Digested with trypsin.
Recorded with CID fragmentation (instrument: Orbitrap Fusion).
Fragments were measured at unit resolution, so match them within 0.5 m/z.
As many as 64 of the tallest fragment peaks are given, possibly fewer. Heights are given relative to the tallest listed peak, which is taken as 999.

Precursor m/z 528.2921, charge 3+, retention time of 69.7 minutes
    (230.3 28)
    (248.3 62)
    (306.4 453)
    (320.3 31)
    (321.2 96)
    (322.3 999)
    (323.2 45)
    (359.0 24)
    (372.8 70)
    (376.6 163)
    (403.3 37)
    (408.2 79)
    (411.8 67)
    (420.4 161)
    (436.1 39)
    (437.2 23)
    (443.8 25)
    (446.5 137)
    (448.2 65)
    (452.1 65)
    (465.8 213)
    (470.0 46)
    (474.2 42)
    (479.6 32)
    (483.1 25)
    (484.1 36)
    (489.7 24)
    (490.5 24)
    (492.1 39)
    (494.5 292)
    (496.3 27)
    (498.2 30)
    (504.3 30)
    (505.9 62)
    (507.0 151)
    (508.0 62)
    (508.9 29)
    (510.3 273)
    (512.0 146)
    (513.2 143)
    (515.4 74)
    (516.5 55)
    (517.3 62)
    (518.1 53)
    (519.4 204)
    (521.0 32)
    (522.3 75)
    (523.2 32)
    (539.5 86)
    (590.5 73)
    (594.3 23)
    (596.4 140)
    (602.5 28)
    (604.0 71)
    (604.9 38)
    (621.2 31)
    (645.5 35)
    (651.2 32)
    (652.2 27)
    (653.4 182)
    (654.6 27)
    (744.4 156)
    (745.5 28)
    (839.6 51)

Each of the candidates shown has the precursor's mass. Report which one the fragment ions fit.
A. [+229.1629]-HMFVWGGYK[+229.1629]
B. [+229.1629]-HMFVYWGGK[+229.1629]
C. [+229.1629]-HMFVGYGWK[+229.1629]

Answer: A ([+229.1629]-HMFVWGGYK[+229.1629]). Compare the matched b and y ions: 16 for A, 11 for B and 11 for C.

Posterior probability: 99%
Fragment assignments: 420.4 -> y5^2, 465.8 -> b5^2, 494.5 -> b6^2, 539.5 -> y2, 596.4 -> y3, 653.4 -> y4, 744.4 -> b4, 745.5 -> b4 13C